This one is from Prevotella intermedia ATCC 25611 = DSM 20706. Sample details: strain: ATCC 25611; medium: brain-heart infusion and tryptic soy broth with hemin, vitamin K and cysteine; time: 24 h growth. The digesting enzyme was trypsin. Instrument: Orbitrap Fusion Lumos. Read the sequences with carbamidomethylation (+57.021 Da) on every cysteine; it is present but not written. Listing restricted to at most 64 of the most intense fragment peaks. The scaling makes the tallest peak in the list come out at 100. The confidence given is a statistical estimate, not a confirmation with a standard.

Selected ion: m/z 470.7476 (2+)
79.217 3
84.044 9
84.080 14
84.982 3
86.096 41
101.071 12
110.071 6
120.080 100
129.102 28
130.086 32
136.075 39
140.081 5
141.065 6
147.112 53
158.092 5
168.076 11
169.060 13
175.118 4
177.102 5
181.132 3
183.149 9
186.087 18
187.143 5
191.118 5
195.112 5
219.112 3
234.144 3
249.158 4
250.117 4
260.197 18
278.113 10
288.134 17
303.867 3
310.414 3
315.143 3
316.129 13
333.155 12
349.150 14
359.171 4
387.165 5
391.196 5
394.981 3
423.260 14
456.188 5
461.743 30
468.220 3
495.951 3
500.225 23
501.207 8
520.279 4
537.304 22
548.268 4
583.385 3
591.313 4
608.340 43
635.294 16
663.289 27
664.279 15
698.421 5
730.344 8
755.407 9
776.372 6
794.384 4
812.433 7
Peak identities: Imm-F (120.080) | y1 (147.112) | y5 (608.340) | Imm-L/I (86.096) | Imm-Y (136.075) | y1-NH3 (130.086) | prec-H2O++ (461.743) | y1-H2O (129.102) | b6-H2O (663.289) | b5-H2O (500.225) | y4 (537.304) | b2 (186.087) | y2 (260.197) | Imm-K-NH3 (84.080) | internal ANY (349.150) | y3 (423.260) | b2-NH3 (169.060) | b3-NH3 (316.129) | a1 (101.071) | b3 (333.155) | b2-H2O (168.076) | internal NY (278.113) | Imm-Q-NH3 (84.044) | y6 (755.407) | b5-NH3 (501.207) | y7 (812.433) | b7-H2O (776.372) | a2 (158.092) | b4-NH3 (387.165) | internal FA-CO (191.118) | internal NYL (391.196) | y5-NH3 (591.313) | y4-NH3 (520.279) | internal NY-CO (250.117) | b7 (794.384) | internal FA (219.112) | b3-H2O (315.143)
Putative peptide: QGFANYLK (firm)
Modified residues: none | Chemical formula: C44H65N11O12 | Matched intensity: 81% | Measured neutral mass: 939.481 Da | Order not shown by the fragments: none